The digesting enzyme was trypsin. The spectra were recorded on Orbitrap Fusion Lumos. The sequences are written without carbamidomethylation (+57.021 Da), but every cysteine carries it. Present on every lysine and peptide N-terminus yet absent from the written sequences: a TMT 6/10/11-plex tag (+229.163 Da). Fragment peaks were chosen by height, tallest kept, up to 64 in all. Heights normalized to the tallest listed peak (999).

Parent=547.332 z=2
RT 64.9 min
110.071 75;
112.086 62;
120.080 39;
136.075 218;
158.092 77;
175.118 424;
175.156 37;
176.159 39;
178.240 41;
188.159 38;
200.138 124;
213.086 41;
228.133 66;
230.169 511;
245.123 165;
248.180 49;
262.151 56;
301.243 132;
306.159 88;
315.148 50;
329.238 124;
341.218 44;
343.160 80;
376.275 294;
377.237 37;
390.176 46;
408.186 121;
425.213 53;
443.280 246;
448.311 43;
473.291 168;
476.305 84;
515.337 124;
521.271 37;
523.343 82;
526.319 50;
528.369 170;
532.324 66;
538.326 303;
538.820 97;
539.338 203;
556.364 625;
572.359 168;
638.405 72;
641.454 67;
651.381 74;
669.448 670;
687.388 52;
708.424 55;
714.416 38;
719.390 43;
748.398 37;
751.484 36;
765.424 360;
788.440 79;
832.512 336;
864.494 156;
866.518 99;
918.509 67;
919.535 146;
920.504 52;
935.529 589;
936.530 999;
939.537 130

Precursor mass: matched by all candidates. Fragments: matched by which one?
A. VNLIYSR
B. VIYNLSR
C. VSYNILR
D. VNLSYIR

Answer A: VNLIYSR.

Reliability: 99%
Matched peaks: 112.086 is imm. R-NH3, 136.075 is imm. Y, 158.092 is y1-NH3+, 175.118 is y1+, 200.138 is internal NL-CO, 228.133 is internal NL, 230.169 is whole tag, 245.123 is y2-NH3+, 262.151 is y2+, 301.243 is a1+, 329.238 is b1+, 341.218 is internal NLI, 408.186 is y3-NH3+, 425.213 is y3+, 443.280 is b2+, 521.271 is y4-NH3+, 528.369 is a3+, 538.326 is p-H2O++, 538.820 is p-NH3++, 539.338 is b3-NH3+, 556.364 is b3+, 641.454 is a4+, 651.381 is y5+, 669.448 is b4+, 748.398 is y6-NH3+, 765.424 is y6+, 832.512 is b5+, 919.535 is b6+